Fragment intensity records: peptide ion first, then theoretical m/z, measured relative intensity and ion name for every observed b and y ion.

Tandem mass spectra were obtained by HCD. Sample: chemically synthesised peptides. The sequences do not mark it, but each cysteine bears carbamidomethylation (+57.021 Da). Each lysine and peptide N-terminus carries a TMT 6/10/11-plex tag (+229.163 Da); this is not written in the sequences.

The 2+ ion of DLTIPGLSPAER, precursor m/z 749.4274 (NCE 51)
175.119:38% <y1>
304.162:4% <y2>
345.197:100% <b1>
375.199:1% <y3>
458.281:42% <b2>
472.251:11% <y4>
559.329:45% <b3>
672.413:12% <b4>
729.389:2% <y7>
769.466:1% <b5>
826.442:10% <y8>
1153.658:1% <y11>

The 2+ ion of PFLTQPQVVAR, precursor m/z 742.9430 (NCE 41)
175.119:68% <y1>
246.156:11% <y2>
327.223:4% <b1>
345.224:13% <y3>
444.293:11% <y4>
474.291:74% <b2>
572.352:4% <y5>
587.375:66% <b3>
669.404:59% <y6>
688.423:49% <b4>
797.463:16% <y7>
816.482:100% <b5>
898.510:35% <y8>
913.534:4% <b6>
1011.595:22% <y9>
1041.593:17% <b7>
1140.661:6% <b8>
1158.663:21% <y10>
1239.730:2% <b9>

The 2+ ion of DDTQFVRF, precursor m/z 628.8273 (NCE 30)
166.086:6% <y1>
322.187:10% <y2>
345.197:25% <b1>
421.256:5% <y3>
460.224:100% <b2>
546.288:74% <b7++>
561.272:12% <b3>
568.324:6% <y4>
689.330:55% <b4>
696.383:3% <y5>
797.430:69% <y6>
836.399:49% <b5>
912.457:19% <y7>
935.467:24% <b6>

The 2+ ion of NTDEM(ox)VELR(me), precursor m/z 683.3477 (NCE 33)
189.135:44% <y1>
302.219:100% <y2>
344.213:16% <b1>
431.261:3% <y3>
445.261:7% <b2>
530.330:4% <y4>
560.288:46% <b3>
677.365:4% <y5>
689.330:17% <b4>
806.408:11% <y6>
836.366:12% <b5>
921.435:2% <y7>
935.434:8% <b6>
1022.482:3% <y8>
1064.477:26% <b7>
1177.561:8% <b8>